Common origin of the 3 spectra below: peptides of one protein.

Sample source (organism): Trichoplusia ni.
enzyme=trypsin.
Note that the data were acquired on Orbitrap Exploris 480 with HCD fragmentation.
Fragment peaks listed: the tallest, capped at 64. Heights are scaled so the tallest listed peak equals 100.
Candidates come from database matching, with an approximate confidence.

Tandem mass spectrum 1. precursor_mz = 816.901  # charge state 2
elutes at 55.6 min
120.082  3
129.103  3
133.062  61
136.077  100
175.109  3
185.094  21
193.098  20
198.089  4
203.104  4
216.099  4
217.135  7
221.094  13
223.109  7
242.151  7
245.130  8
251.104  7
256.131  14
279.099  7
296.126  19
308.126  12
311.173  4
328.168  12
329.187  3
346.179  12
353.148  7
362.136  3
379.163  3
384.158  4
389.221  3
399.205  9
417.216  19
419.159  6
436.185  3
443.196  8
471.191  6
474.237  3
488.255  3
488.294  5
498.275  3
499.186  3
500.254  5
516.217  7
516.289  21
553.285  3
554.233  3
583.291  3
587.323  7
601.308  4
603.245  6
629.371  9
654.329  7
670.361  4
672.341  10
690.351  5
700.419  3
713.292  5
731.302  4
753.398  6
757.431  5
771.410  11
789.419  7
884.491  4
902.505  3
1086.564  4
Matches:
* TTAPFTAVIQSYGYN (confident)
Ion assignments: 120.082 is immonium F, 133.062 is y1, 136.077 is immonium Y, 175.109 is a2, 185.094 is b2-18, 193.098 is int. YG-28, 198.089 is int. QS-18, 203.104 is b2, 216.099 is int. QS, 217.135 is int. PF-28, 221.094 is int. YG, 223.109 is int. SY-28, 242.151 is int. IQ, 245.130 is int. PF, 251.104 is int. SY, 256.131 is b3-18, 279.099 is y2-17, 296.126 is y2, 308.126 is int. SYG, 311.173 is int. IQS-18, 328.168 is int. PFT-18, 329.187 is int. IQS, 346.179 is int. PFT, 353.148 is y3, 379.163 is int. QSY, 384.158 is int. YGY, 417.216 is int. TAPF, 436.185 is int. QSYG, 471.191 is int. SYGY, 499.186 is y4-17, 500.254 is b5-18, 516.217 is y4, 601.308 is b6-18, 603.245 is y5, 629.371 is int. PFTAVI, 672.341 is b7-18, 690.351 is b7, 713.292 is y6-18, 731.302 is y6, 771.410 is b8-18, 789.419 is b8, 884.491 is b9-18, 902.505 is b9

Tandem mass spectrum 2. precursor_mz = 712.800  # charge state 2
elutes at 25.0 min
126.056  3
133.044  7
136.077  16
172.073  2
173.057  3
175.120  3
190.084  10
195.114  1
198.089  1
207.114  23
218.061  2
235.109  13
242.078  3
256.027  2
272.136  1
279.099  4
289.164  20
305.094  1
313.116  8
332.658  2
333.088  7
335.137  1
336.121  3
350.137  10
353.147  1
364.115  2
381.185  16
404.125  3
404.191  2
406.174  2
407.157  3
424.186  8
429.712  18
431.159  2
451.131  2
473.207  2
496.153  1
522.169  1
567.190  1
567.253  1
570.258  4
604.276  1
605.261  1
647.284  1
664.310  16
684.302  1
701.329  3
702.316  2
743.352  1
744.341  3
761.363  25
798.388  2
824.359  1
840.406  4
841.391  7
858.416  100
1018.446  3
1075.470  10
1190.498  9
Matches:
* AYDGC[Carbamidomethyl]PPPYDNR (confident)
Ion assignments: 133.044 is immonium C(cam), 136.077 is immonium Y, 173.057 is int. DG, 175.120 is y1, 195.114 is int. PP, 207.114 is a2, 218.061 is int. GC[Carbamidomethyl], 235.109 is b2, 272.136 is y2-17, 279.099 is int. YD, 289.164 is y2, 333.088 is int. DGC[Carbamidomethyl], 336.121 is int. YDG, 350.137 is b3, 381.185 is y6^2, 404.191 is y3, 407.157 is b4, 429.712 is y7^2, 473.207 is int. PPYD, 496.153 is int. YDGC[Carbamidomethyl], 567.190 is b5, 567.253 is y4, 570.258 is int. PPPYD, 647.284 is y5-17, 664.310 is y5, 684.302 is int. PPPYDN, 743.352 is y6-18, 744.341 is y6-17, 761.363 is y6, 840.406 is y7-18, 841.391 is y7-17, 858.416 is y7, 1018.446 is y8, 1075.470 is y9, 1190.498 is y10

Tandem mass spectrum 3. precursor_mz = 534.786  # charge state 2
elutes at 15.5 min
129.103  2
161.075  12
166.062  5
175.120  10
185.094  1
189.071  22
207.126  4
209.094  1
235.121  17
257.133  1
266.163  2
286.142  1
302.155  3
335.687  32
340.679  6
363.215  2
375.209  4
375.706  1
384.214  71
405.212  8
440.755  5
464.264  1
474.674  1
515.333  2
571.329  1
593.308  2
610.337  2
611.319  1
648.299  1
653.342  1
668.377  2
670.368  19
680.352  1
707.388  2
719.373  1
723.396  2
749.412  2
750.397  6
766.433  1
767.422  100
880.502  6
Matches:
* GMIPHKTER (confident)
Ion assignments: 161.075 is a2, 175.120 is y1, 189.071 is b2, 207.126 is int. PH-28, 235.121 is int. PH, 266.163 is int. HK, 302.155 is b3, 335.687 is y5^2, 363.215 is int. PHK, 375.209 is y6-18^2, 384.214 is y6^2, 405.212 is y3, 440.755 is y7^2, 464.264 is int. PHKT, 593.308 is int. PHKTE, 653.342 is y5-17, 670.368 is y5, 749.412 is y6-18, 750.397 is y6-17, 767.422 is y6, 880.502 is y7

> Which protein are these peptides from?
Large ribosomal subunit protein uL13 (LOC113507777, A0A7E5X019).

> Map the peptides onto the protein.
GMIPHKTER (88-96), AYDGCPPPYDNR (106-117), TTAPFTAVIQSYGYN (190-204).

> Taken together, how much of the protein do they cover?
36 of 204 amino acid residues (18%).